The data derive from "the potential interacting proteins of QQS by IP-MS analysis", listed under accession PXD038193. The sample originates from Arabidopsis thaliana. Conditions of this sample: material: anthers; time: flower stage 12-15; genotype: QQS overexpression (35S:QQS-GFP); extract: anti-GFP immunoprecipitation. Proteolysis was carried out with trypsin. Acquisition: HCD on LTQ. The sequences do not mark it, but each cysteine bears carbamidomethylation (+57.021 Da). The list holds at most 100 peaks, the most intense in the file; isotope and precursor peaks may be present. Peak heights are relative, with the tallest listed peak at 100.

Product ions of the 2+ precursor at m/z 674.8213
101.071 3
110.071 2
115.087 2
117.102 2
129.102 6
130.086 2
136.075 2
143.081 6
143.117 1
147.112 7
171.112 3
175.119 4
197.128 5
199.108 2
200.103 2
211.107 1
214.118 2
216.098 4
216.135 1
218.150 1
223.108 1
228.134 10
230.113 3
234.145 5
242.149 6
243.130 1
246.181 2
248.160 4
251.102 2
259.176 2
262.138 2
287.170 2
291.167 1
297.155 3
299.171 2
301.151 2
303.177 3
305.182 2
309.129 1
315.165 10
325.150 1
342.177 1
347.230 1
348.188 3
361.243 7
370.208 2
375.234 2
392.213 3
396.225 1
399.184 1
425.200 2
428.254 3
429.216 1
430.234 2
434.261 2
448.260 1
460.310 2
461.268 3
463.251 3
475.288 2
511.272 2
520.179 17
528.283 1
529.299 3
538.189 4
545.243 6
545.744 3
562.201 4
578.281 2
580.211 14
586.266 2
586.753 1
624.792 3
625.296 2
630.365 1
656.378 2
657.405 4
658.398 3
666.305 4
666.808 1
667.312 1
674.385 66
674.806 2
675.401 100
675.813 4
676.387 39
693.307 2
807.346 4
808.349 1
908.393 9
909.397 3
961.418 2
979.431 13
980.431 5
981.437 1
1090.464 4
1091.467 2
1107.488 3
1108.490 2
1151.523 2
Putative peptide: AAVQATNDDASASK
Match probability: 0.99
Competing matches: none close
Chemical formula: C53H89N17O24; Calculated mass: 1347.6266 Da; Precursor mass error: +1.0 ppm; Precursor neutral mass: 1347.628 Da; Residues whose order the peaks leave open: none
Identified fragments: 147.112 -> y1; 234.145 -> y2; 305.182 -> y3; 392.213 -> y4; 463.251 -> y5; 578.281 -> y6; 693.307 -> y7; 807.346 -> y8; 908.393 -> y9; 979.431 -> y10; 1107.488 -> y11; 143.081 -> b2; 242.149 -> b3; 370.208 -> b4; 129.102 -> y1-H2O; 130.086 -> y1-NH3; 216.135 -> y2-H2O; 287.170 -> y3-H2O; 961.418 -> y10-H2O; 1090.464 -> y11-NH3; 545.243 -> y11-H2O 2+; 115.087 -> a2; 666.305 -> precursor-NH3 2+; 230.113 -> ASA internal; 299.171 -> AVQ internal; 301.151 -> QAT internal; 101.071 -> imm Q; 545.744 -> y11-H2O 2+ iso1; 666.808 -> precursor-NH3 2+ iso1; 667.312 -> precursor-NH3 2+ iso2; 808.349 -> y8 iso1; 909.397 -> y9 iso1; 980.431 -> y10 iso1; 981.437 -> y10 iso2; 1091.467 -> y11-NH3 iso1; 1108.490 -> y11 iso1